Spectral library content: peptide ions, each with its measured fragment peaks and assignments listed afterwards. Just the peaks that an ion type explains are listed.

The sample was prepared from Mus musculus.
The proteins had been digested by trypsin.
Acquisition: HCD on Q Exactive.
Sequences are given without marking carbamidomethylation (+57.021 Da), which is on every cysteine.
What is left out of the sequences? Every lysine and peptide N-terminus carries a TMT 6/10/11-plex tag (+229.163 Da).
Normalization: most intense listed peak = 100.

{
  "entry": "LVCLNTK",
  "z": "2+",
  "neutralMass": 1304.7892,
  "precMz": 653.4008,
  "productMz": [133.043, 230.170, 260.106, 315.259, 343.254, 376.275, 388.165, 414.327, 442.322, 459.310, 477.323, 574.354, 591.365, 602.352, 644.395, 644.887, 687.442, 704.449, 715.436, 801.487, 829.478, 847.452, 864.479, 902.531, 930.527, 946.520, 963.547],
  "ab": [1, 100, 3, 28, 55, 19, 2, 8, 25, 2, 15, 6, 19, 20, 2, 4, 5, 13, 11, 2, 12, 2, 23, 3, 4, 2, 21],
  "annotation": ["immonium C(cam)", "tag ion", "internal VC", "a1", "b1", "y1", "internal CLN", "a2", "b2", "y2-H2O", "y2", "a3", "y3", "b3", "parent-H2O++", "parent-NH3++", "a4", "y4", "b4", "a5", "b5", "y5-NH3", "y5", "a6", "b6", "y6-NH3", "y6"]
}
Certainty: 0.99

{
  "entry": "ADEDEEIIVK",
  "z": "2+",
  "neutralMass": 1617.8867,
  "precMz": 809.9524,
  "productMz": [102.055, 230.170, 245.076, 273.212, 301.206, 374.119, 376.275, 416.233, 475.343, 517.281, 545.275, 588.427, 660.302, 701.511, 789.344, 800.943, 830.553, 890.391, 918.387, 959.595, 1003.475, 1031.471, 1074.621, 1144.555, 1203.665, 1243.623, 1318.690],
  "ab": [12, 100, 4, 15, 17, 4, 86, 42, 42, 6, 11, 30, 48, 14, 21, 8, 8, 14, 73, 13, 10, 53, 6, 36, 8, 16, 6],
  "annotation": ["immonium E", "tag ion", "internal DE", "a1", "b1", "internal EDE", "y1", "b2", "y2", "a3", "b3", "y3", "b4", "y4", "b5", "parent-H2O++", "y5", "a6", "b6", "y6", "a7", "b7", "y7", "b8", "y8", "b9", "y9"]
}
Certainty: 0.99

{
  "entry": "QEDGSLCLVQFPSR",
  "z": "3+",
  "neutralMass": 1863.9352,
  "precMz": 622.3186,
  "productMz": [101.071, 102.055, 120.081, 133.043, 175.119, 230.170, 342.177, 358.228, 359.203, 373.189, 487.271, 489.245, 506.272, 602.297, 616.319, 617.301, 634.330, 659.318, 718.355, 728.340, 733.397, 746.351, 831.438, 841.425, 846.482, 859.434, 991.470, 1006.514, 1019.465],
  "ab": [13, 19, 13, 80, 49, 53, 41, 20, 51, 8, 15, 12, 56, 38, 10, 16, 64, 34, 29, 50, 62, 100, 18, 9, 34, 44, 16, 29, 32],
  "annotation": ["immonium Q", "immonium E", "immonium F", "immonium C(cam)", "y1", "tag ion", "y3-NH3", "b1", "y3", "internal CLV", "b2", "y4-NH3", "y4", "b3", "parent-H2O+++", "y5-NH3", "y5", "b4", "a5", "b5-H2O", "y6", "b5", "a6", "b6-H2O", "y7", "b6", "a7", "y8", "b7"]
}
Certainty: 0.99

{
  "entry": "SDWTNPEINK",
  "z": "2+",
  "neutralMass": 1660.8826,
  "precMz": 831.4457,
  "productMz": [212.102, 227.102, 230.170, 289.206, 317.201, 341.145, 376.275, 414.218, 432.228, 454.228, 473.291, 490.317, 590.312, 603.401, 618.307, 691.360, 701.344, 719.354, 732.442, 805.402, 812.471, 815.385, 816.371, 822.441, 822.933, 829.496, 833.397, 926.511, 930.448, 943.538, 1031.499, 1044.586, 1059.492, 1144.580, 1172.576, 1230.665, 1286.620, 1345.695],
  "ab": [4, 7, 100, 7, 14, 3, 27, 3, 90, 3, 5, 34, 9, 24, 20, 9, 5, 20, 5, 11, 3, 7, 4, 7, 9, 56, 42, 4, 3, 15, 5, 11, 21, 3, 8, 11, 4, 3],
  "annotation": ["internal NP", "internal PE", "tag ion", "a1", "b1", "internal NPE", "y1", "b2-H2O", "b2", "internal NPEI", "y2-NH3", "y2", "a3", "y3", "b3", "a4", "b4-H2O", "b4", "y4", "a5", "y5-NH3", "b5-H2O", "b5-NH3", "parent-H2O++", "parent-NH3++", "y5", "b5", "y6-NH3", "b6", "y6", "a7", "y7", "b7", "a8", "b8", "y8", "b9", "y9"]
}
Certainty: 0.99

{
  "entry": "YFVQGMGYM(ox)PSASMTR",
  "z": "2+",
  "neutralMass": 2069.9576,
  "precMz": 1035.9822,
  "productMz": [104.053, 112.087, 136.075, 158.092, 175.119, 230.170, 259.140, 276.166, 343.161, 365.238, 393.233, 407.207, 494.237, 512.307, 540.301, 565.276, 611.374, 639.369, 732.333, 739.431, 749.359, 767.427, 824.449, 832.397, 955.487, 995.464, 1003.985, 1012.509, 1052.482, 1147.578, 1175.574, 1183.520, 1240.543, 1258.611, 1368.603, 1467.670, 1614.738, 1777.804],
  "ab": [5, 4, 10, 6, 33, 100, 13, 5, 6, 41, 73, 6, 5, 29, 73, 7, 17, 40, 10, 7, 26, 26, 18, 6, 7, 8, 72, 13, 9, 13, 10, 9, 34, 13, 26, 23, 29, 12],
  "annotation": ["immonium M", "immonium R-NH3", "immonium Y", "y1-NH3", "y1", "tag ion", "y2-NH3", "y2", "internal PSAS", "a1", "b1", "y3", "y4", "a2", "b2", "y5", "a3", "b3", "y7-NH3", "a4", "y7", "b4", "b5", "y8-CH4SO", "b6", "y9-CH4SO", "parent-CH4SO++", "b7", "y10-CH4SO", "a8", "b8", "y11-CH4SO", "y12-CH4SO", "b9-CH4SO", "y13-CH4SO", "y14-CH4SO", "y15-CH4SO", "b14-H2O"]
}
Certainty: 0.95

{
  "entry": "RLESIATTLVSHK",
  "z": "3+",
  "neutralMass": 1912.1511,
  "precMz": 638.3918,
  "productMz": [110.072, 197.103, 215.139, 225.098, 230.170, 257.171, 300.687, 314.702, 350.221, 358.218, 376.275, 414.759, 450.278, 491.797, 500.802, 513.334, 542.321, 551.326, 598.863, 600.366, 607.867, 698.401, 699.434, 812.519, 828.514, 899.549, 1000.600, 1073.651, 1083.633, 1101.644, 1186.733, 1214.730],
  "ab": [47, 5, 5, 13, 75, 42, 33, 7, 9, 9, 100, 8, 20, 21, 24, 44, 50, 43, 15, 79, 17, 7, 33, 10, 5, 10, 6, 9, 10, 16, 12, 10],
  "annotation": ["immonium H", "internal SH-CO", "internal TL", "internal SH", "tag ion", "y2++", "y3++", "b3++", "y4++", "b4++", "y1", "b5++", "b6++", "b7-H2O++", "b7++", "y2", "b8-H2O++", "b8++", "b9-H2O++", "y3", "b9++", "b4-NH3", "y4", "y5", "b5", "b6", "b7", "a8", "b8-H2O", "b8", "a9", "b9"]
}
Certainty: 0.99